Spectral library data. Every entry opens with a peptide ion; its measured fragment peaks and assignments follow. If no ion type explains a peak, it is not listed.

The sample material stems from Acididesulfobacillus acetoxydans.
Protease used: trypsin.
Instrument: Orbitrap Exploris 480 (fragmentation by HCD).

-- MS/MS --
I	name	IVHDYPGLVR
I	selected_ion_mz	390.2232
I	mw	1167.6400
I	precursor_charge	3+
| mass/charge | Height (%) | assignment |
| :-: | :-: | :-: |
| 110.072 | 36 | imm. H |
| 136.076 | 29 | imm. Y |
| 175.120 | 45 | y1 |
| 271.179 | 35 | y5^2 |
| 274.189 | 33 | y2 |
| 352.163 | 16 | int(VHD) |
| 387.273 | 28 | y3 |
| 444.295 | 100 | y4 |
| 465.248 | 43 | b4 |
| 478.754 | 13 | y8^2 |
| 541.349 | 43 | y5 |
| 600.313 | 14 | a5 |
| 628.310 | 30 | b5 |
Chance of being right: 99%